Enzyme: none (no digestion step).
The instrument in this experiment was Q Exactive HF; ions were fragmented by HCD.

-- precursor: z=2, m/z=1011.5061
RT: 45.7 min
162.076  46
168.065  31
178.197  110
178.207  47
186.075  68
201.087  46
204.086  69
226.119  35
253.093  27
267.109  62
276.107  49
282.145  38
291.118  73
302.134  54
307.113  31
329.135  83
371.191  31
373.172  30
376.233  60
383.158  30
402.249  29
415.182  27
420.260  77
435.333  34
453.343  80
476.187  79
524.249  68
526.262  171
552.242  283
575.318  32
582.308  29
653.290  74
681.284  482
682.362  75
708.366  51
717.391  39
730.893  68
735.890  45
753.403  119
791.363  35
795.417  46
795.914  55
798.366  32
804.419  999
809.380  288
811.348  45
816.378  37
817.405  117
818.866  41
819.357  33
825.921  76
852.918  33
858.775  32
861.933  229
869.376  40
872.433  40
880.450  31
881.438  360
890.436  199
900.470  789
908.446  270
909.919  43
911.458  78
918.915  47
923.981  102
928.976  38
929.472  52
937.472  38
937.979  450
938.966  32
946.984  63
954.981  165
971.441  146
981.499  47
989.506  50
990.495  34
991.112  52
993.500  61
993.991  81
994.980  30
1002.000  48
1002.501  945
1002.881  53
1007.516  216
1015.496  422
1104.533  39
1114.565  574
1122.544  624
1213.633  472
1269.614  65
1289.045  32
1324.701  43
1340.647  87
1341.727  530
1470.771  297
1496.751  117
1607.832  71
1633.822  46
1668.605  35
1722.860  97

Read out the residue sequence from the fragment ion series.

The precursor, m/z 1011.5061 with charge state 2+, has neutral mass 2020.998 Da.

y series (read from the C-terminus; start 19.018, water plus a proton):
y? 526.262: +507.244 = an open gap
y? 682.362: +156.100 = R
y? 753.403: +71.041 = A
y? 900.470: +147.067 = F
y? 1015.496: +115.026 = D
y? 1114.565: +99.069 = V
y? 1213.633: +99.068 = V
y? 1341.727: +128.094 = K
y? 1470.771: +129.044 = E
y? 1607.832: +137.061 = H
y? 1722.860: +115.028 = D
Taking the last y ion from MH+ leaves 299.14 = a gap that may be L/I + W (this step gives no order)

Reading the b ions from the N-terminus, with a proton (1.007) as the start:
b2 201.087: +200.080 = a gap that may be A + E, or C + P (this step gives no order)
b4 415.182: +214.095 = a gap that may be D + V (this step gives no order)
b5 552.242: +137.060 = H
b6 681.284: +129.042 = E
b7 809.380: +128.096 = K
b8 908.446: +99.066 = V
b9 1007.516: +99.070 = V
b10 1122.544: +115.028 = D
b11 1269.614: +147.070 = F
b12 1340.647: +71.033 = A
b13 1496.751: +156.104 = R
b14 1633.822: +137.071 = H
Delta mass, final b ion to full peptide (MH+ minus water): 370.17 = an open gap

From b 201.087, y 1722.860 and the neutral mass: 99.07 = V

From these steps alone: <gap 200.080>VDHEKVVDFARH<gap 370.17>.

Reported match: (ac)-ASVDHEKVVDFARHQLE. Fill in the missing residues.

200.080: (ac)-AS, 200.080 by calculation
370.17: QLE, 370.185 by calculation
Calculated mass 2020.997 Da; observed 2020.998 Da.

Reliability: 99%
Fragment assignments: y4 = 526.262, y5 = 682.362, y6 = 753.403, y7 = 900.470, y8 = 1015.496, y9 = 1114.565, y10 = 1213.633, y11 = 1341.727, y12 = 1470.771, y12^2 = 735.890, y13 = 1607.832, y13^2 = 804.419, y14 = 1722.860, y14^2 = 861.933, y15^2 = 911.458, y16^2 = 954.981, b2 = 201.087, b4 = 415.182, b5 = 552.242, b6 = 681.284, b7 = 809.380, b8 = 908.446, b9 = 1007.516, b10 = 1122.544, b11 = 1269.614, b12 = 1340.647, b13 = 1496.751, b14 = 1633.822, b14^2 = 817.405, b15^2 = 881.438, b16^2 = 937.979, y3-H2O = 371.191, y11-NH3 = 1324.701, y13-H2O^2 = 795.417, b3-H2O = 282.145, b7-H2O = 791.363, b8-H2O = 890.436, b9-H2O = 989.506, b9-NH3 = 990.495, b10-H2O = 1104.533, b15-H2O^2 = 872.433, b16-H2O^2 = 928.976, b16-NH3^2 = 929.472, a5 = 524.249, a6 = 653.290, a8 = 880.450, parent-H2O^2 = 1002.501, int DH = 253.093, int HE = 267.109, int SVD = 302.134, y13-H2O^2 13C = 795.914